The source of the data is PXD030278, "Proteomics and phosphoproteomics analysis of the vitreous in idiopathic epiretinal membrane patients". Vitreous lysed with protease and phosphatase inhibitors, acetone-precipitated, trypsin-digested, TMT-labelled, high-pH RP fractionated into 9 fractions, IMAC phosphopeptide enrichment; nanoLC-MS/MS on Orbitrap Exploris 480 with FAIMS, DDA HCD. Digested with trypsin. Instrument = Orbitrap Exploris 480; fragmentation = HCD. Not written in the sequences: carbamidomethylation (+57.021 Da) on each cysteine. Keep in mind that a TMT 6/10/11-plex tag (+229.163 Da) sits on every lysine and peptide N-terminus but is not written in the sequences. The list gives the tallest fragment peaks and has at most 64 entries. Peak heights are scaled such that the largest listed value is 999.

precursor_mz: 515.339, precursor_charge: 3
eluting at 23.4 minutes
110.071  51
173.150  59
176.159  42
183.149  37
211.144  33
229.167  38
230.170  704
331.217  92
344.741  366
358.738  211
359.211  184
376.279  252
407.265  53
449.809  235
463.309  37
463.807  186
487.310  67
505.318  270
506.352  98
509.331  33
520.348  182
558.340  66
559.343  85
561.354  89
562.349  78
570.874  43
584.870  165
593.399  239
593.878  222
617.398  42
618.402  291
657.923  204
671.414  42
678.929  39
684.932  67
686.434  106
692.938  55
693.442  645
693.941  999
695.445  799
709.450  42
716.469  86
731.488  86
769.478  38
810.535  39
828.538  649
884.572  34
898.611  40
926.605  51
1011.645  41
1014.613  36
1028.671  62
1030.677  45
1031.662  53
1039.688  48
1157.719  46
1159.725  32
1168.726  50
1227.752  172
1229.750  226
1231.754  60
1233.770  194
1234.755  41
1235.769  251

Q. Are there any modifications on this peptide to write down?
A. None to report.

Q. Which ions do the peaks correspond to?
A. [(376.279, "y1 +K"), (505.318, "y2 +E"), (618.402, "y3 +L"), (731.488, "y4 +L"), (828.538, "y5 +P"), (593.399, "y6²⁺ +K"), (359.211, "b1 +E"), (716.469, "b2 +K"), (358.738, "b2²⁺"), (407.265, "b3²⁺ +P"), (926.605, "b4 +L"), (463.807, "b4²⁺"), (1039.688, "b5 +L"), (520.348, "b5²⁺"), (1168.726, "b6 +E"), (584.870, "b6²⁺"), (487.310, "y2-H2O"), (810.535, "y5-H2O"), (331.217, "a1"), (898.611, "a4"), (509.331, "precursor-H2O³⁺"), (230.170, "intact tag")]

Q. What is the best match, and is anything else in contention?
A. EKPLLEK
Confidence in the match: secure, 99%

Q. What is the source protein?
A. Albumin (ALB, P02768), residues 304 to 310.